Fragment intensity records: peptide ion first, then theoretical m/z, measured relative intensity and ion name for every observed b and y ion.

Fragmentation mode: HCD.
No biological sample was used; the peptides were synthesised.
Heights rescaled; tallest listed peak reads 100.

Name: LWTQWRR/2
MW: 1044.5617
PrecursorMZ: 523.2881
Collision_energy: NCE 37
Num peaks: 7
175.119 100 y1
300.171 21 b2
373.706 20 y5++
466.746 37 y6++
517.299 7 y3
746.406 34 y5
871.457 10 b6

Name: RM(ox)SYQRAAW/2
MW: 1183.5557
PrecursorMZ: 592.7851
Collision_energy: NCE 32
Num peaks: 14
205.097 100 y1
276.134 52 y2
391.176 9 b3
419.703 44 b6++
441.217 21 y7++
455.222 21 b7++
490.740 36 b8++
503.272 14 y4
554.239 28 b4
631.331 14 y5
682.298 17 b5
794.394 38 y6
881.426 61 y7
1028.462 28 y8

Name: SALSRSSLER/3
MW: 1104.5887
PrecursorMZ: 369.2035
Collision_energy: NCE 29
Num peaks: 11
159.076 12 b2
175.119 17 y1
304.162 2 y2
374.209 2 y6++
417.246 2 y3
417.725 41 y7++
466.246 2 b9++
474.267 100 y8++
504.278 3 y4
509.786 25 y9++
591.310 8 y5

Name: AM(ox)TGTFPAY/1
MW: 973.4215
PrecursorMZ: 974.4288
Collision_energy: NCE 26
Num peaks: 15
182.081 1 y1
219.080 8 b2
253.118 3 y2
320.127 5 b3
350.171 100 y3
377.149 6 b4
478.197 16 b5
497.239 66 y4
598.287 2 y5
625.265 81 b6
655.309 3 y6
722.318 5 b7
756.356 20 y7
793.355 19 b8
903.392 1 y8

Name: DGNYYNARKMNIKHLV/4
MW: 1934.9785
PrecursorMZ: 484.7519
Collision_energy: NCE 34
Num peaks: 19
118.086 51 y1
173.056 66 b2
231.170 63 y2
287.099 25 b3
305.208 2 y5++
362.229 4 y6++
368.229 63 y3
403.913 12 y10+++
441.927 85 y11+++
496.282 100 y12+++
550.636 66 y13+++
569.848 5 y9++
588.651 10 y14+++
605.366 19 y10++
607.658 8 y15+++
662.388 64 y11++
723.451 6 y6
743.919 50 y12++
825.451 9 y13++

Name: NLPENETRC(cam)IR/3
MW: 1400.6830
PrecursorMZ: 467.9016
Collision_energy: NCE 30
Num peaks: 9
175.119 2 y1
228.134 3 b2
288.203 1 y2
353.195 3 y5++
417.716 1 y6++
448.234 1 y3
474.738 8 y7++
539.259 9 y8++
587.785 100 y9++